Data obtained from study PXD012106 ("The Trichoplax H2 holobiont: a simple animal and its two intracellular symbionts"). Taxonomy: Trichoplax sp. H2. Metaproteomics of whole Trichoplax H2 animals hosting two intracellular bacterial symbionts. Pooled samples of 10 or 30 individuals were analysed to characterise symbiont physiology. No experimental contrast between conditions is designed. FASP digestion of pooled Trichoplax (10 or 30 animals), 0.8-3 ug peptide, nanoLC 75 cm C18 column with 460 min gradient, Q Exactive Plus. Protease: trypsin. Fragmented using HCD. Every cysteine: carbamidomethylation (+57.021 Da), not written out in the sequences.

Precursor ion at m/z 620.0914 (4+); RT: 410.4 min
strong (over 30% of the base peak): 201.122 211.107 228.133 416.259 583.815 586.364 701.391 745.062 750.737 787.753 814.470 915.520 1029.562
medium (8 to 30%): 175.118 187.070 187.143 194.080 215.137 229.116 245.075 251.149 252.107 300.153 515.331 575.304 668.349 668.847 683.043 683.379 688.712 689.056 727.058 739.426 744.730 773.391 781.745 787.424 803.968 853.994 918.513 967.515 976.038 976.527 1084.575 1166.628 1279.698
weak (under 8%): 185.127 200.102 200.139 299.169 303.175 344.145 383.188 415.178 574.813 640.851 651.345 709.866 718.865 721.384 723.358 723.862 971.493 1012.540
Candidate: VQADLDETKVVLHNTIDAVLQR (0.99)
Mods: none; Elemental formula: C107H181N31O36; Calculated monoisotopic mass: 2476.3286 Da; Error: +3.2 ppm; Share of listed intensity explained: 74%; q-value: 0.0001; Protein match: Uncharacterized protein (TRIADDRAFT_31258, B3S8V4); Position in protein: 138-159; Order not fixed by the main ion series: V1-Q2, L5-D6, T8-K9
Assignments:
ion	m/z
y1	175.118
internal AD	187.070
internal TI-CO	187.143
internal QA	200.102
a2	200.139
internal DL-CO	201.122
b2-NH3	211.107
internal TI	215.137
b2	228.133
internal DL	229.116
internal DE	245.075
internal LH	251.149
internal HN	252.107
b3	299.169
internal ADL	300.153
y2	303.175
internal DLD	344.145
internal ADLD	415.178
y3	416.259
y4	515.331
y10-H2O^2	574.813
y10-NH3^2	575.304
y10^2	583.815
y5	586.364
y6-H2O	683.379
y18^3	688.712
y6	701.391
y19^3	727.058
y13^2	739.426
y20^3	750.737
b14-NH3^2	773.391
y7	814.470
y15^2	853.994
y8	915.520
y16^2	918.513
y17-NH3^2	967.515
y9-NH3	1012.540
y9	1029.562
y10	1166.628
y11	1279.698